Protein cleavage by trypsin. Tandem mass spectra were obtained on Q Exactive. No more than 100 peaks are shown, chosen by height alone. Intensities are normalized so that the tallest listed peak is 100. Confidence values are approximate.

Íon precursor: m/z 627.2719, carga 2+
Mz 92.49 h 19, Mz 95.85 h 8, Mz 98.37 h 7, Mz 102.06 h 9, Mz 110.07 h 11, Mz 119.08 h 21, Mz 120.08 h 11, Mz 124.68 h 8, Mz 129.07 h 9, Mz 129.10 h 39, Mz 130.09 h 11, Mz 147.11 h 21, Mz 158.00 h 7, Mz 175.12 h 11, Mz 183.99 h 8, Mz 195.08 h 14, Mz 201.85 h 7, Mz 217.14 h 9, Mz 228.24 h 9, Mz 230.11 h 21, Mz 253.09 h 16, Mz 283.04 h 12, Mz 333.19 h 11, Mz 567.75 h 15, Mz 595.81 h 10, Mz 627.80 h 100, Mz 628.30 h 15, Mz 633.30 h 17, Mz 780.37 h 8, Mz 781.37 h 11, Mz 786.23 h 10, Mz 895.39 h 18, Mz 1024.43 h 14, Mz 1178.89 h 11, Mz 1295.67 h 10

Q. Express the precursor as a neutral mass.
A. The neutral mass is 1252.529 Da, from (m/z − 1.00728) × 2.

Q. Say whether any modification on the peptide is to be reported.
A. No modification to report.

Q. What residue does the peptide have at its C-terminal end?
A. R, arginine.

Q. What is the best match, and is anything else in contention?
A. TQEDFNADTGR
Conf.: 99%

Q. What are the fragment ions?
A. E immonium = 102.06; F immonium = 120.08; y1 = 175.12; b2 = 230.11; y3 = 333.19; y10-H2O^2+ = 567.75; y6 = 633.30; y7 = 780.37; y8 = 895.39; y9 = 1024.43

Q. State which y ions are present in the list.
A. y1, y3, y6, y7, y8 and y9.

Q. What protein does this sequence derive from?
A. Complement C1q A chain (C1QA, A0A671UFN8), residues 150 to 160.

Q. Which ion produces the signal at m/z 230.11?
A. The identity of the m/z 230.11 peak is b2: the first 2 residues (TQ), charge 1+.

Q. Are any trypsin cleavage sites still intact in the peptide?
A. Zero.